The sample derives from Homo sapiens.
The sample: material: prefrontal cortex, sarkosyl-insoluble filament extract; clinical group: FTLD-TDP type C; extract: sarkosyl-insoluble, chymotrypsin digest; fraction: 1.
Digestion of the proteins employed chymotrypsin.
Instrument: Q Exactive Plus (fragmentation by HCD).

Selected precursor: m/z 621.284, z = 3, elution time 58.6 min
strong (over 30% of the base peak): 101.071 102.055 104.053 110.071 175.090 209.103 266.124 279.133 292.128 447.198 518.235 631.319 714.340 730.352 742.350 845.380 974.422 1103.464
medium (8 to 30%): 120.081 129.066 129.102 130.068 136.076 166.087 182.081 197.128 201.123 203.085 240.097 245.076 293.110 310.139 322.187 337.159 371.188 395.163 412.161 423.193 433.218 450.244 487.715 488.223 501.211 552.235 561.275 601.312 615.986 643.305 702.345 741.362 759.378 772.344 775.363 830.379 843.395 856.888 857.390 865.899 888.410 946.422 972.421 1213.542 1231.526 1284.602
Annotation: {"182.081": "y1", "310.139": "y2", "447.198": "y3", "518.235": "y4", "631.319": "y5", "759.378": "y6", "888.410": "y7", "830.379": "y13^2", "865.899": "y14^2", "203.085": "b2", "488.223": "b4", "601.312": "b5", "730.352": "b6", "845.380": "b7", "423.193": "b7^2", "974.422": "b8", "487.715": "b8^2", "1103.464": "b9", "552.235": "b9^2", "1231.526": "b10", "292.128": "y2-H2O", "293.110": "y2-NH3", "501.211": "y4-NH3", "742.350": "y6-NH3", "856.888": "y14-H2O^2", "857.390": "y14-NH3^2", "175.090": "a2", "946.422": "a8", "209.103": "int(AH)", "245.076": "int(ED)", "266.124": "int(HQ)", "322.187": "int(LAH)", "337.159": "int(AHQ)", "450.244": "int(QLAH)", "101.071": "imm. Q", "102.055": "imm. E", "104.053": "imm. M", "110.071": "imm. H", "136.076": "imm. Y"}
Candidate: MAERLEDEEQLAHQY (0.99)
Matched intensity: 77%
Bond coverage: 13 of 14
Protein match: Synaptic vesicle glycoprotein 2B (SV2B, Q7L1I2)
Neutral mass: 1860.830 Da